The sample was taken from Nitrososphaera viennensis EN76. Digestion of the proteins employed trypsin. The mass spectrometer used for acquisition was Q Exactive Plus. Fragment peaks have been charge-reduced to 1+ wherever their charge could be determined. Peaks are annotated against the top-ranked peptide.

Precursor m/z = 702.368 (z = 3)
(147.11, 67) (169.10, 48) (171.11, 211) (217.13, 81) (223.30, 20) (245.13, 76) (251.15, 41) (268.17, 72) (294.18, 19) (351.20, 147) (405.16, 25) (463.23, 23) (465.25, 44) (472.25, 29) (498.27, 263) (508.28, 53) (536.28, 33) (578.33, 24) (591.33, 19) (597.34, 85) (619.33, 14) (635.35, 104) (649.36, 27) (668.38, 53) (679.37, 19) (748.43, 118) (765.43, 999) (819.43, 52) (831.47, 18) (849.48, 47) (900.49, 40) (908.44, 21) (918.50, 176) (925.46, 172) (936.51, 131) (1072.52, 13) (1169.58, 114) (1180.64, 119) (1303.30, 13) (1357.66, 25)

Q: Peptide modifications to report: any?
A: Yes. To report: carbamidomethylation on C12.

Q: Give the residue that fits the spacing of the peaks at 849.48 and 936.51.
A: The peaks are 87.03 apart, matching serine (S) with residue mass 87.03.

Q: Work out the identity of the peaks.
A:
| m/z | ion |
|---|---|
| 147.11 | y1+ |
| 169.10 | internal-PA |
| 171.11 | b2+ |
| 217.13 | internal-PF-CO |
| 245.13 | internal-PF |
| 251.15 | internal-LH |
| 268.17 | internal-PAV |
| 294.18 | y2+ |
| 351.20 | y3+ |
| 405.16 | internal-PFC[Carbamidomethyl] |
| 463.23 | y8++ |
| 465.25 | internal-VDLH |
| 472.25 | internal-PAVFG |
| 498.27 | y4+ |
| 508.28 | b10-H2O++ |
| 597.34 | y5+ |
| 619.33 | internal-PAVFGF |
| 635.35 | b6+ |
| 668.38 | y6+ |
| 748.43 | b7+ |
| 765.43 | y7+ |
| 831.47 | b8-H2O+ |
| 849.48 | b8+ |
| 908.44 | y8-NH3+ |
| 918.50 | b9-H2O+ |
| 925.46 | y8+ |
| 936.51 | b9+ |
| 1072.52 | y9+ |
| 1169.58 | y10+ |
| 1180.64 | b11+ |
| 1357.66 | y12+ |

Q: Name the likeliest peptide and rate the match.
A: VAVDLHLTSPFC[Carbamidomethyl]PAVFGFK
Est. probability: 99%

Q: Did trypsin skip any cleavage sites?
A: No missed cleavages.

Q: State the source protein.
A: DUF59 domain-containing protein (NVIE_002710, A0A060HMP8), residues 58 to 76.